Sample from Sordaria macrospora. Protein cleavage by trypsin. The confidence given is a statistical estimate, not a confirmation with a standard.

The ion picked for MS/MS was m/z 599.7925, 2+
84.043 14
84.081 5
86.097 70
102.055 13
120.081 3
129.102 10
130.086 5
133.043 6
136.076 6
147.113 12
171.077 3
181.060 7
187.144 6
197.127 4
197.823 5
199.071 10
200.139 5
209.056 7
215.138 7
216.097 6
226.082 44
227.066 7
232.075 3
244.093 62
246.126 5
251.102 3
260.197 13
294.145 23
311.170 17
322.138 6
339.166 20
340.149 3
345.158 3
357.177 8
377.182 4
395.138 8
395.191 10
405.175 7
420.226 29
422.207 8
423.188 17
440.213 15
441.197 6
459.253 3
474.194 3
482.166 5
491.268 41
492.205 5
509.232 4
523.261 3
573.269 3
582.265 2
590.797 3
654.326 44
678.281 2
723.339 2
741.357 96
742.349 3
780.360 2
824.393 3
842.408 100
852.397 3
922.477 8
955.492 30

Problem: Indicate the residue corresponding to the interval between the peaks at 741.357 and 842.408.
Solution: The gap comes to 101.051. The residue that fits is threonine (T), residue mass 101.048.

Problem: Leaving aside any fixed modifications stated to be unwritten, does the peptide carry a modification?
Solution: Yes, carbamidomethylation on C8.

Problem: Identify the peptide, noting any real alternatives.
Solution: ENLTSYAC(cam)LK
Conf.: confident, 99%

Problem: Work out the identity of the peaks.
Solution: 147.113 y1, 260.197 y2, 420.226 y3, 491.268 y4, 654.326 y5, 741.357 y6, 842.408 y7, 955.492 y8, 244.093 b2, 357.177 b3, 129.102 y1-H2O, 130.086 y1-NH3, 824.393 y7-H2O, 226.082 b2-H2O, 227.066 b2-NH3, 339.166 b3-H2O, 340.149 b3-NH3, 440.213 b4-H2O, 441.197 b4-NH3, 102.055 a1, 216.097 a2, 187.144 int LT-CO, 197.127 int LT-H2O, 215.138 int LT, 232.075 int AC(cam), 251.102 int SY, 322.138 int SYA, 345.158 int AC(cam)L, 395.138 int YAC(cam), 423.188 int TSYA, 482.166 int SYAC(cam), 84.043 imm E-H2O, 84.081 imm K-NH3, 86.097 imm L/I, 133.043 imm C(cam), 136.076 imm Y

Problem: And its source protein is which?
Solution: CENP-V/GFA domain-containing protein (SMACR_01804, A0A8S9A3H4), residues 222 to 231.

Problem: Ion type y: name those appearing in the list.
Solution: y1, y2, y3, y4, y5, y6, y7 and y8.

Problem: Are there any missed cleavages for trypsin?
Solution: No missed sites.

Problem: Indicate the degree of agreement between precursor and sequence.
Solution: The theoretical value, m/z 599.7923, yields a relative error of +0.4 ppm.